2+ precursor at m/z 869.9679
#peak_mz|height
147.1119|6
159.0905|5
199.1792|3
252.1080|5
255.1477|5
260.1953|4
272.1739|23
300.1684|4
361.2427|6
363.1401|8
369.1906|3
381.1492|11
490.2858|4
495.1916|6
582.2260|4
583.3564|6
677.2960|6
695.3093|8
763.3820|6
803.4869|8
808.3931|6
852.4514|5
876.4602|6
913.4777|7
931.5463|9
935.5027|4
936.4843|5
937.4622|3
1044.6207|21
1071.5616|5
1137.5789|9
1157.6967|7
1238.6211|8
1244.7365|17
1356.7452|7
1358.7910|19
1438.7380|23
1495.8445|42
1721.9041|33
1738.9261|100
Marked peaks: 147.1119 is y1 | 252.1080 is internal HN | 260.1953 is y2 | 361.2427 is y3 | 363.1401 is b3-H2O | 381.1492 is b3 | 490.2858 is y4 | 495.1916 is b4 | 582.2260 is b5 | 677.2960 is b6-H2O | 695.3093 is b6 | 803.4869 is y7 | 808.3931 is b7 | 931.5463 is y8 | 1044.6207 is y9 | 1157.6967 is y10 | 1244.7365 is y11 | 1358.7910 is y12 | 1495.8445 is y13 | 1738.9261 is precursor
Hits:
1. NEHNSILQSLLETLK (99%)
Modifications: none; Mass error: -2.8 ppm; Explained intensity: 64%; Species: Homo sapiens

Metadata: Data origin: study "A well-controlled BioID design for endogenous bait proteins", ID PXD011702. The sample is from Homo sapiens. The study develops a BioID proximity-labelling design for endogenous p53 in which a T2A-BirA* module is knocked into the TP53 locus and a base editor converts T2A cleavage into a p53-BirA* fusion, giving isogenic control and bait populations. Endogenous-design samples are compared with forced overexpression of p53-BirA* and parental controls by label-free quantification after doxorubicin treatment, in biological triplicate. The peptides come from proteins digested with trypsin. Instrument of acquisition: Q Exactive. Charge deconvolution was applied to those fragments whose charge was readable.